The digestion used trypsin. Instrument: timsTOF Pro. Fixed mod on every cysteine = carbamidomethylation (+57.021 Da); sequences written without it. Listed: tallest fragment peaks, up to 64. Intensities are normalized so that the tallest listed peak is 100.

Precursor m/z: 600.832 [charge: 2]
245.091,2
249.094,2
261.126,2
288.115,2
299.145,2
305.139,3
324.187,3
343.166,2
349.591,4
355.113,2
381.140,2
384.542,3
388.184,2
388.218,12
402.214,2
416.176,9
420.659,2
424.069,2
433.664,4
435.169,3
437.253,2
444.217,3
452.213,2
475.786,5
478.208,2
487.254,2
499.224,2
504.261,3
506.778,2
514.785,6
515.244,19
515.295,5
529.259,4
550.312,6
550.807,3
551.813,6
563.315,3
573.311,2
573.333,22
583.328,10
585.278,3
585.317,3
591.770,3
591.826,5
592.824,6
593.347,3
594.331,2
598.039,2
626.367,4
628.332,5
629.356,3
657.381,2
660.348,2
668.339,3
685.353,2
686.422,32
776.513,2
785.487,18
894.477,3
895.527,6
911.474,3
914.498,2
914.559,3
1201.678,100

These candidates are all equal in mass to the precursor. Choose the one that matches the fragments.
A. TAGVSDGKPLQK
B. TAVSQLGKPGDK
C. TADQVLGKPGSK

Option C. Ion matches (b and y): 2 for A, 3 for B and 11 for C.

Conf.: 0.99
Ions assigned: 686.42 is y7 | 573.33 is y6 | 515.24 is b5 | 785.49 is y8 | 388.22 is y4 | 416.18 is b4 | 895.53 is y9-H2O | 514.79 is y10^2 | 550.31 is y11^2 | 628.33 is b6 | 591.83 is parent-H2O^2 | 288.12 is b3 | 388.18 is a4 | 685.35 is b7